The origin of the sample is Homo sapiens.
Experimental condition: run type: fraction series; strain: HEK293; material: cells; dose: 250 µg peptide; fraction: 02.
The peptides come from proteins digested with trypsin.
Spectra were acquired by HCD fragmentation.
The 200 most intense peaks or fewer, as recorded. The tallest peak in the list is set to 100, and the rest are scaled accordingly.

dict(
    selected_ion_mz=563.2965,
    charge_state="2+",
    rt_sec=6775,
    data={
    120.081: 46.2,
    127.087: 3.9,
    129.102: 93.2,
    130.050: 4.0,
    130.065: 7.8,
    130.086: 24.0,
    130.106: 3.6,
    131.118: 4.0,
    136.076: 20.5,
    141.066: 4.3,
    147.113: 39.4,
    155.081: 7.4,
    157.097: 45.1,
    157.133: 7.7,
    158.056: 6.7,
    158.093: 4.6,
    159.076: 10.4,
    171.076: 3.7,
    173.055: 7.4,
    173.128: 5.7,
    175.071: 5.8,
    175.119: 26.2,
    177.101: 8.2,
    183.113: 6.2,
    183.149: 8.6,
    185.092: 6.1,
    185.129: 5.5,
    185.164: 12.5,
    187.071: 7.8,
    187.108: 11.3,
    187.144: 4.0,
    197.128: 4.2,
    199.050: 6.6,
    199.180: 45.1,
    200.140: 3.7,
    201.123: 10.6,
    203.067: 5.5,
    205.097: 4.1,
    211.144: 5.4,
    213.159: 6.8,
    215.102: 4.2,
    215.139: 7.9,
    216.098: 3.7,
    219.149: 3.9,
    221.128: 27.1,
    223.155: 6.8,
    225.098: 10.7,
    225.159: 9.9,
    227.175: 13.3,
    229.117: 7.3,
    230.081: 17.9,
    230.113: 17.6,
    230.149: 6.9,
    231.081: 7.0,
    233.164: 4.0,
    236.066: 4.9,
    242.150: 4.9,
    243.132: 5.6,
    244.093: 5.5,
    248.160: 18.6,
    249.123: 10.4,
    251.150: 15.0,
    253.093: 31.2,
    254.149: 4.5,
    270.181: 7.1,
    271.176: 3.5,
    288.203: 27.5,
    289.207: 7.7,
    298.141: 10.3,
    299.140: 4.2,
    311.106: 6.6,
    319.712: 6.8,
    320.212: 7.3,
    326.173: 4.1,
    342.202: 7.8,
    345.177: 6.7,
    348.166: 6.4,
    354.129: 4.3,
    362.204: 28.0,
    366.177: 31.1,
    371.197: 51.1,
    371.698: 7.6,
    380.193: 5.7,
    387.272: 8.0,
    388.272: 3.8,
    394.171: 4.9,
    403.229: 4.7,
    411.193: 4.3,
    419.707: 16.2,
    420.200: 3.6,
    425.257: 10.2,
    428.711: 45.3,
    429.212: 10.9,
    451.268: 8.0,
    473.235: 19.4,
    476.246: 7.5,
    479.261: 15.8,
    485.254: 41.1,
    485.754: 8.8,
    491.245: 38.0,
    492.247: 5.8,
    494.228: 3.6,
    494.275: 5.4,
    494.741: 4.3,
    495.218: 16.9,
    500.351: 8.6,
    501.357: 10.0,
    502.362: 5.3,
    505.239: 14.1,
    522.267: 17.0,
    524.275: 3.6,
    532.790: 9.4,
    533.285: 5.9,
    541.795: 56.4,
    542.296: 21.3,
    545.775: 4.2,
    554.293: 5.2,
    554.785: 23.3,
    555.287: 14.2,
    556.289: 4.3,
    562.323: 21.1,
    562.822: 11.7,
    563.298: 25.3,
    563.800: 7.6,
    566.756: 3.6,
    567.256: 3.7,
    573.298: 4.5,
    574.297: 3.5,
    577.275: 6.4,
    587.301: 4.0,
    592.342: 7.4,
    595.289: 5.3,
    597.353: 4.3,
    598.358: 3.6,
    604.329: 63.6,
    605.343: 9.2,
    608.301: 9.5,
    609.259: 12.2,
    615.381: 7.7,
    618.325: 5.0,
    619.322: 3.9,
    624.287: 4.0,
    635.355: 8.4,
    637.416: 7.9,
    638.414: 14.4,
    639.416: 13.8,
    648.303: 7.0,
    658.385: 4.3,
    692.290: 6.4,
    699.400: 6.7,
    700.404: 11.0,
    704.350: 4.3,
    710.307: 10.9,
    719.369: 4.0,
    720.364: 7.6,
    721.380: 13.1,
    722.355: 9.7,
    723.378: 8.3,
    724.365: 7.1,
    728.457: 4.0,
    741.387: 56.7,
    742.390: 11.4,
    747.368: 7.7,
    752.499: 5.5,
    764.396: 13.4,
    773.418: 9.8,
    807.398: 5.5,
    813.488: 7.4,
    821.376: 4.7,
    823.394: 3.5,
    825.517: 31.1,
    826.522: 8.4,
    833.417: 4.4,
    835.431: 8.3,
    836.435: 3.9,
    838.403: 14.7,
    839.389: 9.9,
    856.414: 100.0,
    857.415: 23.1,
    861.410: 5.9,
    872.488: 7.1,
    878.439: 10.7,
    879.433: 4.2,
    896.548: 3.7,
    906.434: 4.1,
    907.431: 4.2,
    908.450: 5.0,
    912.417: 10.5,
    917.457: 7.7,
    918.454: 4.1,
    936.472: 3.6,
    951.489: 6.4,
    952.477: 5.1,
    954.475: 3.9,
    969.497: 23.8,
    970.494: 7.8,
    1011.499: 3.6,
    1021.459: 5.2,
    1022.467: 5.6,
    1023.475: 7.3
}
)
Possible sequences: {"[Carbamyl]-LIDHLENTK": "99%"}
Modified residues: carbamylation on the N-terminus
Calculated monoisotopic mass: 1124.5826 Da
Cleavages seen: 8 of 8
Order taken from the database: none
Fragment matches: {"856.414": "y7", "129.102": "a1", "604.329": "y5", "741.387": "y6", "371.197": "y6++", "428.711": "y7++", "157.097": "b1", "485.254": "y8++", "147.113": "y1", "491.245": "y4", "253.093": "int. DH", "366.177": "int. IDH", "362.204": "y3", "563.298": "parent++", "130.086": "y1-NH3", "969.497": "y8", "554.785": "parent-NH3++", "857.415": "y7 isotope", "473.235": "y4-H2O", "248.160": "y2", "522.267": "b4", "495.218": "int. DHLE", "419.707": "y7-H2O++", "479.261": "int. IDHL", "251.150": "int. HL", "838.403": "y7-H2O", "555.287": "parent-NH3++ isotope", "764.396": "b6", "742.390": "y6 isotope", "429.212": "y7++ isotope", "225.098": "int. DH-CO", "878.439": "b7", "201.123": "int. ID-CO", "839.389": "y7-NH3", "485.754": "y8++ isotope", "635.355": "b5", "723.378": "y6-H2O", "215.139": "int. LE-CO", "970.494": "y8 isotope", "563.800": "parent++ isotope", "371.698": "y6++ isotope", "476.246": "y8-H2O++", "229.117": "int. ID", "270.181": "b2", "724.365": "y6-NH3", "230.149": "y2-H2O", "223.155": "int. HL-CO", "345.177": "y3-NH3", "951.489": "y8-H2O", "861.410": "b7-NH3", "492.247": "y4 isotope", "380.193": "int. HLE", "243.132": "int. LE", "244.093": "int. EN", "494.275": "a4", "554.293": "parent-H2O++", "952.477": "y8-NH3", "587.301": "y5-NH3", "216.098": "int. NT", "420.200": "y7-NH3++"}